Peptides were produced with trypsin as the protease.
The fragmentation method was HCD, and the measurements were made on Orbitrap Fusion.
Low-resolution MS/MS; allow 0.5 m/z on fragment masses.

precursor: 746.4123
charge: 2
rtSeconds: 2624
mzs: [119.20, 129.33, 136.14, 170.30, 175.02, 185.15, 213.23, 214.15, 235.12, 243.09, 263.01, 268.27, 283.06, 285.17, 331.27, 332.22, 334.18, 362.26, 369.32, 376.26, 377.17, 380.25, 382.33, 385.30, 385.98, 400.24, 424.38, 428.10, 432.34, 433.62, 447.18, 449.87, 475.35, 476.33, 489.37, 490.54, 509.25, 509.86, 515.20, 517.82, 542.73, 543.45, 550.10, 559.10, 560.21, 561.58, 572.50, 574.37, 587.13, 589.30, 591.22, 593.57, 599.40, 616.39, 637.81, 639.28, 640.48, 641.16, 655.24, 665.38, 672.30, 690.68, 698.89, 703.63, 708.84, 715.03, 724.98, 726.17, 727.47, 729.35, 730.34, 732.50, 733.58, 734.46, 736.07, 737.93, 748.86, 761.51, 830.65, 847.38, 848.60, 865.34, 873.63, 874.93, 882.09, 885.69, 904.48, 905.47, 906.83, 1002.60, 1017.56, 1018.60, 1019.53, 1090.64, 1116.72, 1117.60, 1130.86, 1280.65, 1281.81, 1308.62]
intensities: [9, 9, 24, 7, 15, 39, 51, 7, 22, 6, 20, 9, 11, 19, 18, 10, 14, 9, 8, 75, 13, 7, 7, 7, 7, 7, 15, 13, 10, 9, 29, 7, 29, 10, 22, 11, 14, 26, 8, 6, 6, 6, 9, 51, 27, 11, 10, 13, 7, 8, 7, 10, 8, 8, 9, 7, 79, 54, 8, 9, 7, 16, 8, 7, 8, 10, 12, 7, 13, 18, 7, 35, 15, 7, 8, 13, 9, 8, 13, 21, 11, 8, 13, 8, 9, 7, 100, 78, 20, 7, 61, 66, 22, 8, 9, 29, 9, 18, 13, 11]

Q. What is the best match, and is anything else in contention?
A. IVYVLGDGDKVSAR - confident, 99%

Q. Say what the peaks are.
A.
* 175.02 = y1
* 432.34 = y4
* 732.50 = y7
* 847.38 = y8
* 424.38 = y8^2+
* 904.48 = y9
* 1017.56 = y10
* 509.25 = y10^2+
* 1116.72 = y11
* 559.10 = y11^2+
* 640.48 = y12^2+
* 213.23 = b2
* 376.26 = b3
* 475.35 = b4
* 543.45 = y5-17
* 185.15 = a2
* 136.14 = imm Y
* 377.17 = b3 iso1
* 476.33 = b4 iso1
* 733.58 = y7 iso1